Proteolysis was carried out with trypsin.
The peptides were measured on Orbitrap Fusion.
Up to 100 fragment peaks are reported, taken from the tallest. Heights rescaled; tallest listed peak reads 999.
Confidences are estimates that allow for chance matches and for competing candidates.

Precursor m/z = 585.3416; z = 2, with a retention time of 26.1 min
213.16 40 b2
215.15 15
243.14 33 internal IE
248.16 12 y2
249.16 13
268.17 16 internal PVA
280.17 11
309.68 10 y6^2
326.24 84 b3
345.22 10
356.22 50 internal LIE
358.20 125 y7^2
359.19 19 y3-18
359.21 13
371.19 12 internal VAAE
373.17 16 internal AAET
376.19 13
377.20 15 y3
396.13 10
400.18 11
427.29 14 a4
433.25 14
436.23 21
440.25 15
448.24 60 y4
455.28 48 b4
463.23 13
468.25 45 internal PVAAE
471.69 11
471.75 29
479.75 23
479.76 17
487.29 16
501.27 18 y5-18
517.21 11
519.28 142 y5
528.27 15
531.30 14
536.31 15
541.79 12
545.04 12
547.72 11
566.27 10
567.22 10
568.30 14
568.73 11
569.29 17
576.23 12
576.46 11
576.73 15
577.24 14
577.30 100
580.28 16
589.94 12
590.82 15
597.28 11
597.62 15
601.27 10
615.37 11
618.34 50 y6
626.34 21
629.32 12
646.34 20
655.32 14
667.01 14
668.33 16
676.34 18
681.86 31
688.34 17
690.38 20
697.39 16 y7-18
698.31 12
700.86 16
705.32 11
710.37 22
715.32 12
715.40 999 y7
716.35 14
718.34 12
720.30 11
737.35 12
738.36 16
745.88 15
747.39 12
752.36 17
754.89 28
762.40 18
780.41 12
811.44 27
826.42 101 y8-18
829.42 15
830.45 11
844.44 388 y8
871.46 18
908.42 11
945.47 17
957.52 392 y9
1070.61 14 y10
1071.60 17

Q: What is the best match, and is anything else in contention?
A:
1. VLIEPVAAETK (confidence 99%)

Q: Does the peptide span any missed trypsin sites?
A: Zero missed sites.

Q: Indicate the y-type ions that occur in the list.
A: y2, y3, y4, y5, y6, y7, y8, y9 and y10.

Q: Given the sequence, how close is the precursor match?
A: The error is -1.4 ppm, given a calculated m/z of 585.3424.